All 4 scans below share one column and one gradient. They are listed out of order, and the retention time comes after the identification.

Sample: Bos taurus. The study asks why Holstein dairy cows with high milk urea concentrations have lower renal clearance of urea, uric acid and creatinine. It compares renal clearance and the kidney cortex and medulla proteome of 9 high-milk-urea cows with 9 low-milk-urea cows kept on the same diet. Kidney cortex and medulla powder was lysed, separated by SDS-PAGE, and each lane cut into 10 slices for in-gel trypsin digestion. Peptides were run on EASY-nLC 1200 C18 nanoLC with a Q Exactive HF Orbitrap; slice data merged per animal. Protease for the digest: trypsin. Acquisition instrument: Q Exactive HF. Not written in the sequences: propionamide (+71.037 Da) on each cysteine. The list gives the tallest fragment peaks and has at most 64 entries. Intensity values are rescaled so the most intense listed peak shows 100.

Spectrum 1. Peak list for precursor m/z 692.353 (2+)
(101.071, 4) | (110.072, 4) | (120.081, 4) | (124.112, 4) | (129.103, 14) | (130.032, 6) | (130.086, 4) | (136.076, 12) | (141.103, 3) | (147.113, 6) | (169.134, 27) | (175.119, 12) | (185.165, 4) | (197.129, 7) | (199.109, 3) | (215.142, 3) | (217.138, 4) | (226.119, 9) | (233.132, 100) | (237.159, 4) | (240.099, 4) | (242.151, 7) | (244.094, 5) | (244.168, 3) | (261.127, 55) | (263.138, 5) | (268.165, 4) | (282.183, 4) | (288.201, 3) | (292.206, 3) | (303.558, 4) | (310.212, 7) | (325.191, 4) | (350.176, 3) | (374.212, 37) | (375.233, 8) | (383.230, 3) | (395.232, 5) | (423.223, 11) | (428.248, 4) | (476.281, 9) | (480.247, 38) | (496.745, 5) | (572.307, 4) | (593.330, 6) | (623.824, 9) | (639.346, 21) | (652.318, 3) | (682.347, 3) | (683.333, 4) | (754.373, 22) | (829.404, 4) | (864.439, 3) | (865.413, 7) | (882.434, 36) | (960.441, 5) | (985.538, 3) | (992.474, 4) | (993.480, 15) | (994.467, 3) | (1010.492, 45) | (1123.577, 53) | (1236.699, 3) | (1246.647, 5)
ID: M[Oxidation]ILQQN[Deamidated]YTSLR (99%)
Explained peaks:
m/z 101.071: imm Q
m/z 136.076: imm Y
m/z 175.119: y(1)
m/z 197.129: b(2)-CH4SO
m/z 233.132: a(2)
m/z 242.151: internal-LQ
m/z 244.094: internal-QN[Deamidated]
m/z 261.127: b(2)
m/z 288.201: y(2)
m/z 310.212: b(3)-CH4SO
m/z 374.212: b(3)
m/z 375.233: y(3)
m/z 476.281: y(4)
m/z 496.745: y(8)-H2O^2
m/z 639.346: y(5)
m/z 754.373: y(6)
m/z 865.413: y(7)-NH3
m/z 882.434: y(7)
m/z 992.474: y(8)-H2O
m/z 1010.492: y(8)
m/z 1123.577: y(9)
Eluted at 46.8 min

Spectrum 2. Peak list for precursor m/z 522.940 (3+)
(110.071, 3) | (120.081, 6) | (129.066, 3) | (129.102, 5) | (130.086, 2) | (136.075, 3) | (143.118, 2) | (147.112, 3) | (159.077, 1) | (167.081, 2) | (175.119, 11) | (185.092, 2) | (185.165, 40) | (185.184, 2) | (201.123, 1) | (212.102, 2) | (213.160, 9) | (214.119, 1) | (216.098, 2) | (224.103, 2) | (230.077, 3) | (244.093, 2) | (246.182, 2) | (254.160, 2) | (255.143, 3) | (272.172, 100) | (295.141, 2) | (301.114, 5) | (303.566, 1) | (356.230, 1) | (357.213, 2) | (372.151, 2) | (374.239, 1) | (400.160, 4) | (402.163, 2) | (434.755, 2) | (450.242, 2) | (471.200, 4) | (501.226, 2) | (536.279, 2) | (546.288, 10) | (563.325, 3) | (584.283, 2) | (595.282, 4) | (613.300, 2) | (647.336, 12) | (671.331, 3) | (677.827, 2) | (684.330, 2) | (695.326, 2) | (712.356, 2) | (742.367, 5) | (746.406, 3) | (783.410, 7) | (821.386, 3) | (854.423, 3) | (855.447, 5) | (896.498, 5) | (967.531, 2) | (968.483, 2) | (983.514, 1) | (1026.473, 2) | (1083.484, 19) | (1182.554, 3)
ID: IVGGN[Deamidated]AAQLAHFDPR (90%); IVGGNAAQ[Deamidated]LAHFDPR (5%)
Explained peaks (top candidate):
m/z 110.071: imm H
m/z 120.081: imm F
m/z 175.119: y(1)
m/z 185.165: a(2)
m/z 213.160: b(2)
m/z 214.119: internal-VGG
m/z 230.077: internal-GGN[Deamidated]
m/z 244.093: internal-GN[Deamidated]A
m/z 254.160: y(2)-H2O
m/z 255.143: y(2)-NH3
m/z 272.172: y(2)
m/z 301.114: internal-GGN[Deamidated]A
m/z 400.160: internal-HFD
m/z 471.200: internal-AHFD
m/z 671.331: y(5)
m/z 677.827: y(13)^2
m/z 695.326: b(8)-NH3
m/z 712.356: b(8)
m/z 742.367: y(6)
m/z 855.447: y(7)
m/z 896.498: b(10)
m/z 983.514: y(8)
Eluted at 51.7 min

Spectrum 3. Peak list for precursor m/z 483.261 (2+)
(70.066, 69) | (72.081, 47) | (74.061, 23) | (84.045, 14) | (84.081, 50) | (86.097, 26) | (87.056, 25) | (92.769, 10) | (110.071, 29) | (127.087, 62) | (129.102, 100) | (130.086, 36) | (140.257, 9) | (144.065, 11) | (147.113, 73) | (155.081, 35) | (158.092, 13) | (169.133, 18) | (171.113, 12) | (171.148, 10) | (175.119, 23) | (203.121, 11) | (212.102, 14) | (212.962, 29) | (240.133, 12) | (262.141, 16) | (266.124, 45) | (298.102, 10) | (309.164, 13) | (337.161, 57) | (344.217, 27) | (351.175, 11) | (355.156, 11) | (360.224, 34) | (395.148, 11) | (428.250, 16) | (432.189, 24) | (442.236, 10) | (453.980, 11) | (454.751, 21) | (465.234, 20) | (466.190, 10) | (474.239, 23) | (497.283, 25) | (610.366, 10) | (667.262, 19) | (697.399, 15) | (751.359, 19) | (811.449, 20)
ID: GPNSLHGGVK (99%)
Explained peaks:
m/z 70.066: imm P
m/z 72.081: imm V
m/z 84.081: imm K-NH3
m/z 86.097: imm L/I
m/z 87.056: imm N
m/z 110.071: imm H
m/z 127.087: a(2)
m/z 129.102: y(1)-H2O
m/z 130.086: y(1)-NH3
m/z 147.113: y(1)
m/z 155.081: b(2)
m/z 212.102: internal-PN
m/z 351.175: internal-HGGV
m/z 360.224: y(4)
m/z 454.751: y(9)^2
m/z 497.283: y(5)
m/z 610.366: y(6)
m/z 697.399: y(7)
m/z 811.449: y(8)
Eluted at 9.4 min

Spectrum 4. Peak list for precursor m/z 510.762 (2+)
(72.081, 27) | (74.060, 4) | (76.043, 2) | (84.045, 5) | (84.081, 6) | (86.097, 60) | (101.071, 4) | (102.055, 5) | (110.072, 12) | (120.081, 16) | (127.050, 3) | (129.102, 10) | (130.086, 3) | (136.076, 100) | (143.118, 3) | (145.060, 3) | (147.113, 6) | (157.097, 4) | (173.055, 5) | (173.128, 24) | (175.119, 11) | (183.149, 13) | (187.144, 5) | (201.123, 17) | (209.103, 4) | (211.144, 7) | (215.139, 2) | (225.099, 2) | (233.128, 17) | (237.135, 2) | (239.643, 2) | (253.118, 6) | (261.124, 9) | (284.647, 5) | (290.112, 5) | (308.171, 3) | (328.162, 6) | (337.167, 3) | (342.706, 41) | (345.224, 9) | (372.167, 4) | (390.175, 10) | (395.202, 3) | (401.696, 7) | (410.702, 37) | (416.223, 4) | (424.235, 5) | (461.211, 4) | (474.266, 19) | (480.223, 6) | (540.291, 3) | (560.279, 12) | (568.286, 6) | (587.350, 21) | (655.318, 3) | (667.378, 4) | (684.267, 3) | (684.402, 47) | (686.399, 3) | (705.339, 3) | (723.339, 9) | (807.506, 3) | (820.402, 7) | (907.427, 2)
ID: ISPYVAHSF (99%)
Explained peaks:
m/z 72.081: imm V
m/z 86.097: imm L/I
m/z 110.072: imm H
m/z 120.081: imm F
m/z 136.076: imm Y
m/z 173.128: a(2)
m/z 201.123: b(2)
m/z 209.103: internal-AH
m/z 225.099: internal-HS
m/z 233.128: internal-PY-CO
m/z 253.118: y(2)
m/z 261.124: internal-PY
m/z 308.171: internal-VAH
m/z 372.167: y(3)-H2O
m/z 390.175: y(3)
m/z 395.202: internal-VAHS
m/z 401.696: y(7)-H2O^2
m/z 410.702: y(7)^2
m/z 461.211: y(4)
m/z 560.279: y(5)
m/z 568.286: internal-PYVAH
m/z 655.318: internal-PYVAHS
m/z 705.339: y(6)-H2O
m/z 723.339: y(6)
m/z 820.402: y(7)
m/z 907.427: y(8)
Eluted at 43.5 min